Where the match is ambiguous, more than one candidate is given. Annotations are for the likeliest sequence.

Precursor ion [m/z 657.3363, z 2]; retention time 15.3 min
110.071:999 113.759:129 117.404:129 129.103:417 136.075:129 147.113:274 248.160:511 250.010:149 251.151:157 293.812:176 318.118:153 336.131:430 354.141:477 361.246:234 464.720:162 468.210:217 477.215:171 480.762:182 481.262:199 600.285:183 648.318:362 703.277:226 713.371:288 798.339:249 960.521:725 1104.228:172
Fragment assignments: 147.113 [y1]; 248.160 [y2]; 361.246 [y3]; 960.521 [y8]; 480.762 [y8^2]; 354.141 [b3]; 703.277 [b6]; 477.215 [b8^2]; 129.103 [y1-H2O]; 336.131 [b3-H2O]; 798.339 [b7-H2O]; 468.210 [b8-H2O^2]; 648.318 [prec-H2O^2]; 251.151 [internal IH]; 600.285 [internal PHDIH]; 713.371 [internal PHDIHI]; 110.071 [immonium H]; 481.262 [y8^2 13C]
Proposed sequence: ESHPHDIHITK
Certainty: very strong
Could also be: none
Modifications: none | Calculated mass: 1312.6524 Da | Bonds covered: 5 of 10 | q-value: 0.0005 | Taxon: Anaerostipes caccae

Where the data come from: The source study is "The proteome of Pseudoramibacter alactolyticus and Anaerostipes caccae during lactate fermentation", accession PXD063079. Organisms in this study: Anaerostipes caccae and Pseudoramibacter alactolyticus. Recorded for this sample: material: cells; time: mid-exponential phase. Cleaved with trypsin. Acquisition details: instrument Q Exactive, fragmentation HCD.